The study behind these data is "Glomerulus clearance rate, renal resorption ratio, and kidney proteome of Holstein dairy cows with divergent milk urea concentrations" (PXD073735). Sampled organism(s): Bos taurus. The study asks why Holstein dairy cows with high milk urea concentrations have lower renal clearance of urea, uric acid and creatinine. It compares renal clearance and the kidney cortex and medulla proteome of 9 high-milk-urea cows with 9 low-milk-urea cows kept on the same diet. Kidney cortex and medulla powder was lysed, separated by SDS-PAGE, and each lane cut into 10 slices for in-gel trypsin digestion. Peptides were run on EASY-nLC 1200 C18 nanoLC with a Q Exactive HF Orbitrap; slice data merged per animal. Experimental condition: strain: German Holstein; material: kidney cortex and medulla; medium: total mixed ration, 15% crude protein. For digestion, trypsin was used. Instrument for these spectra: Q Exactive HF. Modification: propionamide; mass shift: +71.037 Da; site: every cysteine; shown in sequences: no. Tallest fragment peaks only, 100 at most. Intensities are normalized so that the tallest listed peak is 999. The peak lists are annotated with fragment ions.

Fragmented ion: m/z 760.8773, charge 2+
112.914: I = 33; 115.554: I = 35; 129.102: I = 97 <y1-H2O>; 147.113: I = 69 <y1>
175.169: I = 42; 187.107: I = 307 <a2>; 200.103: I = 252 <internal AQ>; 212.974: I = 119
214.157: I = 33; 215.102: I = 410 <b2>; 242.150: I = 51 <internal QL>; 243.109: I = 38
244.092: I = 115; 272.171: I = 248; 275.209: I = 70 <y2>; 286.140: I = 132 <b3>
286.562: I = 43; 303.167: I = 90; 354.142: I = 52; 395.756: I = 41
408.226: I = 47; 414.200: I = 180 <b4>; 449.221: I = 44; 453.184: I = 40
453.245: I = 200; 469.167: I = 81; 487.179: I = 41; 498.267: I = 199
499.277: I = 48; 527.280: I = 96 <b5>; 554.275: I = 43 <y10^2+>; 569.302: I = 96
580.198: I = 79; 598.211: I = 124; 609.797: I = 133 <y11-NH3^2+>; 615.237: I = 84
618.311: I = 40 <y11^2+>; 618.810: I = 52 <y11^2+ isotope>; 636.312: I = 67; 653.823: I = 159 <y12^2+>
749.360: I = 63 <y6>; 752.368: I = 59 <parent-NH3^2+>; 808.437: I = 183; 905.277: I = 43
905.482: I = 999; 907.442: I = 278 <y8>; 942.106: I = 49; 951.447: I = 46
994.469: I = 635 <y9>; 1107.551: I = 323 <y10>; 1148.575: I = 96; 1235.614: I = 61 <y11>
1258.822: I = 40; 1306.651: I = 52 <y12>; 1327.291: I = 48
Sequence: DVAQLSGTSEEEKK (prob. 0.99)
Mods: none; Formula: C62H105N17O27; Explained intensity: 50%; Bonds covered: 8 of 13; Stretches of unproven order: D1-V2, G7-T8, S9-E12
Probable co-eluting peptide: GAGGENEPPAAAPEPR/2 at m/z 760.36, with 243.11 [b4] | 272.17 [y2] | 498.27 [y4] | 569.30 [y5] | 615.24 [b7] | 808.44 [y8] | 905.48 [y9] | 1148.58 [y11]